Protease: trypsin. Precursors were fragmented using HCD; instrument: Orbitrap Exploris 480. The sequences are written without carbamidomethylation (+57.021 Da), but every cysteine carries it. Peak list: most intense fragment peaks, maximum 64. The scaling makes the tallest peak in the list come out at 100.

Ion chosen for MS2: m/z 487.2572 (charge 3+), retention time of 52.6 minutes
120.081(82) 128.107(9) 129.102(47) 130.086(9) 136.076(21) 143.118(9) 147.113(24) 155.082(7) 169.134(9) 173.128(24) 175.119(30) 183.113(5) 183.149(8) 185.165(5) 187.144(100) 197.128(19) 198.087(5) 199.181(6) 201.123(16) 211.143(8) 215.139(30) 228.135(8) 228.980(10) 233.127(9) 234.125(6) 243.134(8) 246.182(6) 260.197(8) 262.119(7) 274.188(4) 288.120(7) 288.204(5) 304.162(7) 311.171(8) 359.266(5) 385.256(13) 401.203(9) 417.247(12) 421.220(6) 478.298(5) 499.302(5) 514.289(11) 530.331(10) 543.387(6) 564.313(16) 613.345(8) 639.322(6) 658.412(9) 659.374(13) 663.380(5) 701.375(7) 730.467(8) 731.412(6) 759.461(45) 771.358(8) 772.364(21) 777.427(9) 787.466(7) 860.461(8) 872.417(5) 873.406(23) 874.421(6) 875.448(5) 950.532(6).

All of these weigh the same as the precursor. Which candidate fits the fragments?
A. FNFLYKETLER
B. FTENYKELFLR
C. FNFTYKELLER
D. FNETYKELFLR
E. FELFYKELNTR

FNFTYKELLER (C).

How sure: secure, 99%
What each peak is:
* 120.081 = imm F
* 136.076 = imm Y
* 175.119 = y1
* 234.125 = a2
* 262.119 = b2
* 304.162 = y2
* 401.203 = b6^2
* 417.247 = y3
* 530.331 = y4
* 659.374 = y5
* 787.466 = y6
* 950.532 = y7